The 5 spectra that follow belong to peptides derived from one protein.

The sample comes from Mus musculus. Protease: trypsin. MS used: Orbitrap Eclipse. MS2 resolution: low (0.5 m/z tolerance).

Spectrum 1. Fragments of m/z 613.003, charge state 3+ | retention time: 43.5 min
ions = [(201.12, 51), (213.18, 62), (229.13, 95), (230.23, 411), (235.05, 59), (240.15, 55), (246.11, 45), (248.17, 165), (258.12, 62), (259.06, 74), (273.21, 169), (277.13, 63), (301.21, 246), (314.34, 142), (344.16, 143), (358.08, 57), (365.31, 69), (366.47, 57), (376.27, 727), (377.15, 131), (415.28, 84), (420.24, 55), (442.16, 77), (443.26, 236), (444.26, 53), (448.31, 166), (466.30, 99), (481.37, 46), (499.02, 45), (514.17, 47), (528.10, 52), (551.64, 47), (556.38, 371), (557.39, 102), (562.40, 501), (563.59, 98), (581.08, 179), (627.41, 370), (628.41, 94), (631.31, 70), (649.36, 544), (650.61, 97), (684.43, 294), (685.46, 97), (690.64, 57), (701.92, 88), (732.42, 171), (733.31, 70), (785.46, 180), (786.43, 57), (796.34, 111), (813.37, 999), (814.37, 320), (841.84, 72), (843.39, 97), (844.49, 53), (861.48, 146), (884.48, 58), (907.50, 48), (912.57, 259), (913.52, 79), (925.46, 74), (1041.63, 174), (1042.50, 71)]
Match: (tmt)-NVLAGEVEM(ox)SWK(tmt) (secure, 99%)
Explained peaks: 376.27: y1 | 562.40: y2 | 649.36: y3 | 796.34: y4 | 925.46: y5 | 344.16: b1 | 443.26: b2 | 556.38: b3 | 627.41: b4 | 314.34: b4^2 | 684.43: b5 | 813.37: b6 | 912.57: b7 | 1041.63: b8 | 631.31: y3-H2O | 907.50: y5-H2O | 415.28: a2 | 377.15: y1 13C | 444.26: b2 13C | 557.39: b3 13C | 563.59: y2 13C | 628.41: b4 13C | 685.46: b5 13C | 814.37: b6 13C | 913.52: b7 13C | 1042.50: b8 13C

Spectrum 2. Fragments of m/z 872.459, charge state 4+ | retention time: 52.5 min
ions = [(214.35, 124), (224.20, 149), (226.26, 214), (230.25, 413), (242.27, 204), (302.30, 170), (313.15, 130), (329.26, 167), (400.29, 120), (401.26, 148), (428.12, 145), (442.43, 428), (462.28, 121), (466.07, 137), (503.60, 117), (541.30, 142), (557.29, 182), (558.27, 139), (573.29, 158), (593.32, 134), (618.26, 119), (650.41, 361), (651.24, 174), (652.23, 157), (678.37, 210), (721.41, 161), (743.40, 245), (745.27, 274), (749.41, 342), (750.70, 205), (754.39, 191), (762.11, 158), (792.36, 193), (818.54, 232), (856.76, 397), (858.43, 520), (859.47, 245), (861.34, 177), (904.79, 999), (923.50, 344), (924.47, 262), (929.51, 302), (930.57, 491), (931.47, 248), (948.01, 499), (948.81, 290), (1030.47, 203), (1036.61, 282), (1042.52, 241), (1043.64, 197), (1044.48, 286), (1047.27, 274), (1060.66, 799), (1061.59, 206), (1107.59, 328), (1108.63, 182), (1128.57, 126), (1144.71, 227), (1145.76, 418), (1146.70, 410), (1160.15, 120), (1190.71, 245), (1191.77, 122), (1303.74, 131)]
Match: (tmt)-TYVGVVDGEK(tmt)EGDSPQLM(ox)AIMNHVLGPR (secure, 99%)
Explained peaks: 329.26: y3 | 442.43: y4 | 541.30: y5 | 678.37: y6 | 792.36: y7 | 923.50: y8 | 462.28: y8^2 | 1036.61: y9 | 1107.59: y10 | 618.26: y17^3 | 593.32: b3 | 650.41: b4 | 749.41: b5 | 818.54: b11^2 | 904.79: b13^2 | 948.01: b14^2 | 1060.66: b16^2 | 1190.71: b18^2 | 651.24: b4 13C | 1108.63: y10 13C

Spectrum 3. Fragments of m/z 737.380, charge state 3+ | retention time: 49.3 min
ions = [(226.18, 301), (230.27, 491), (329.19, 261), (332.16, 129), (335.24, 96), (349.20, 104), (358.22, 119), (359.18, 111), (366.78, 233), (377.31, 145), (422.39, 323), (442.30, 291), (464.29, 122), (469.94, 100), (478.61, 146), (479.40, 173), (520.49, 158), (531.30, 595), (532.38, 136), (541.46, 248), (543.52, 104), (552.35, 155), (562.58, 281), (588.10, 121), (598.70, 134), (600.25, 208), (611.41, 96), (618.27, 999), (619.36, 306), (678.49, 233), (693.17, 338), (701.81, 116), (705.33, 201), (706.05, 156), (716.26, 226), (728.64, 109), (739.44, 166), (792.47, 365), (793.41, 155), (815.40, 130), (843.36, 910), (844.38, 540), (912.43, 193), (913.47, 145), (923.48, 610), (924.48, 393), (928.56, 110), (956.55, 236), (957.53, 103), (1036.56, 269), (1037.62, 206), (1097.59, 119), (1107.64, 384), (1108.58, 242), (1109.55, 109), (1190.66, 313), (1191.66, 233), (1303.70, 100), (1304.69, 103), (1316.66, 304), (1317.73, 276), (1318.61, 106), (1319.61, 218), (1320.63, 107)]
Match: (tmt)-EGDSPQLM(ox)AIMNHVLGPR (secure, 99%)
Explained peaks: 329.19: y3 | 442.30: y4 | 541.46: y5 | 678.49: y6 | 792.47: y7 | 923.48: y8 | 1036.56: y9 | 1107.64: y10 | 531.30: b3 | 618.27: b4 | 843.36: b6 | 422.39: b6^2 | 956.55: b7 | 588.10: b9^2 | 600.25: b4-H2O | 815.40: a6 | 928.56: a7 | 532.38: b3 13C | 619.36: b4 13C | 793.41: y7 13C | 844.38: b6 13C | 924.48: y8 13C | 957.53: b7 13C | 1037.62: y9 13C | 1108.58: y10 13C

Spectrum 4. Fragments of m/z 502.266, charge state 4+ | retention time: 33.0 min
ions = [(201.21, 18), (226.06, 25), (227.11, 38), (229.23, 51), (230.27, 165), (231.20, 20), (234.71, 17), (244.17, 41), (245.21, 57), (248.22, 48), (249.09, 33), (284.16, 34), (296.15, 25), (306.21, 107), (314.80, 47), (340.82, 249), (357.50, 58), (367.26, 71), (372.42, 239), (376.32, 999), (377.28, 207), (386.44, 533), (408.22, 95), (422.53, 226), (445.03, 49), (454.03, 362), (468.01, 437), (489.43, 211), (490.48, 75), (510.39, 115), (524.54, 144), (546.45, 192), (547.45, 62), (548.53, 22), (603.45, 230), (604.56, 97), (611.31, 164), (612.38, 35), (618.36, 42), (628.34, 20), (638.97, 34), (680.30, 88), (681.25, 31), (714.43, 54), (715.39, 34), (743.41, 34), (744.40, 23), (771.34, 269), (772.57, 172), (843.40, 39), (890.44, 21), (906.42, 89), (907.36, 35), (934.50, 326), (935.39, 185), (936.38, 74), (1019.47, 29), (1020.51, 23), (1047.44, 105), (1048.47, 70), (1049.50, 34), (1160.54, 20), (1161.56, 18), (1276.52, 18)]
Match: (tmt)-HEDC(cam)YILDQGGLK(tmt) (secure, 99%)
Explained peaks: 376.32: y1 | 489.43: y2 | 245.21: y2^2 | 546.45: y3 | 603.45: y4 | 618.36: y9^2 | 367.26: b1 | 611.31: b3 | 306.21: b3^2 | 771.34: b4 | 386.44: b4^2 | 934.50: b5 | 468.01: b5^2 | 1047.44: b6 | 524.54: b6^2 | 1160.54: b7 | 714.43: y5-NH3 | 743.41: a4 | 906.42: a5 | 377.28: y1 13C | 490.48: y2 13C | 547.45: y3 13C | 604.56: y4 13C | 612.38: b3 13C | 935.39: b5 13C | 1048.47: b6 13C | 1161.56: b7 13C

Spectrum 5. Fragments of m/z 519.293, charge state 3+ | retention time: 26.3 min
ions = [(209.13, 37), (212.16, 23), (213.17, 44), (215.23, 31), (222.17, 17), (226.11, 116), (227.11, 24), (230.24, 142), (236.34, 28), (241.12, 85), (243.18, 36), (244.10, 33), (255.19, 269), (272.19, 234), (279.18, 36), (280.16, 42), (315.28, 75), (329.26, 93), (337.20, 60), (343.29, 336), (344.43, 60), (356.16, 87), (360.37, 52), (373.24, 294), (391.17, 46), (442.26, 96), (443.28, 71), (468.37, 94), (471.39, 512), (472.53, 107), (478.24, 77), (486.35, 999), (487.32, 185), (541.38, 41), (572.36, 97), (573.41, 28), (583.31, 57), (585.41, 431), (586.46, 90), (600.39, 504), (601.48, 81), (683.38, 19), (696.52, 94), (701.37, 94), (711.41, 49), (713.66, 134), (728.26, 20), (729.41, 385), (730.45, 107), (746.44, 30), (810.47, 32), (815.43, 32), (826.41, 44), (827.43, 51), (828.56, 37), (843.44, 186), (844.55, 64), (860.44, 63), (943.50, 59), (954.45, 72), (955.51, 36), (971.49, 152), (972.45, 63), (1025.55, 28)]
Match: (tmt)-LQEENQVITPR (secure, 99%)
Explained peaks: 272.19: y2 | 373.24: y3 | 486.35: y4 | 585.41: y5 | 827.43: y7 | 343.29: b1 | 471.39: b2 | 600.39: b3 | 729.41: b4 | 843.44: b5 | 971.49: b6 | 255.19: y2-NH3 | 468.37: y4-H2O | 810.47: y7-NH3 | 711.41: b4-H2O | 826.41: b5-NH3 | 315.28: a1 | 572.36: a3 | 472.53: b2 13C | 487.32: y4 13C | 586.46: y5 13C | 601.48: b3 13C | 730.45: b4 13C | 844.55: b5 13C | 972.45: b6 13C

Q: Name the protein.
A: Villin-1 (Vil1, Q62468).

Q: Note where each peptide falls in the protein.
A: NVLAGEVEMSWK (147-158), TYVGVVDGEKEGDSPQLMAIMNHVLGPR (206-233), EGDSPQLMAIMNHVLGPR (216-233), HEDCYILDQGGLK (282-294), LQEENQVITPR (610-620).

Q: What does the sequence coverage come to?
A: 8% coverage, from 64 of 827 residues.